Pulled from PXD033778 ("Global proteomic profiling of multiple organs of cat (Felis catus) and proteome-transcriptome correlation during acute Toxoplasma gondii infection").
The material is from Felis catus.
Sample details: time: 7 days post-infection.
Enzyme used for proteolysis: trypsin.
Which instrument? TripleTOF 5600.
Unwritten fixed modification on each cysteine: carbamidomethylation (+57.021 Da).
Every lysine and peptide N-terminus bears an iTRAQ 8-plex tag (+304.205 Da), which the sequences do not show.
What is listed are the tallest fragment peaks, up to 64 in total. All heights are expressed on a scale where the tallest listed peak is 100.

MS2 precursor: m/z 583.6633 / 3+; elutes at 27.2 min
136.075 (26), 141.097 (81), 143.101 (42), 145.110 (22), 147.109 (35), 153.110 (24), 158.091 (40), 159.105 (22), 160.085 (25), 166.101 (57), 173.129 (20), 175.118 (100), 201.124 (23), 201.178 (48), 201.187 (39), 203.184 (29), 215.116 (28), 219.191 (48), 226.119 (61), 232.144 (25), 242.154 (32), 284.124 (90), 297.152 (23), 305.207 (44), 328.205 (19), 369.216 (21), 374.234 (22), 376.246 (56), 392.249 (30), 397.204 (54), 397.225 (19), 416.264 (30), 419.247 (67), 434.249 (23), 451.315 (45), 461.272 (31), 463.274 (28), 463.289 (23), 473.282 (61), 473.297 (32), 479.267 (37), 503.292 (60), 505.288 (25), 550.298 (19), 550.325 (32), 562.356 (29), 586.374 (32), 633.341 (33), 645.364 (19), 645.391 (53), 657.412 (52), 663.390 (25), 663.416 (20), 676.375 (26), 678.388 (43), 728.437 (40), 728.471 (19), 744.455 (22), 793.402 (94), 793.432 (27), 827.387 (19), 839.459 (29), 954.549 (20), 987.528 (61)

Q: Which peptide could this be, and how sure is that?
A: ASVTVGGEQISAIGR (confidence 0.99)

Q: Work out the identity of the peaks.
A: 175.118 is y1 | 232.144 is y2 | 416.264 is y4 | 503.292 is y5 | 987.528 is y10 | 376.246 is b1 | 463.289 is b2 | 562.356 is b3 | 663.390 is b4 | 158.091 is y1-NH3 | 215.116 is y2-NH3 | 328.205 is y3-NH3 | 645.391 is b4-H2O | 744.455 is b5-H2O | 242.154 is int. AIG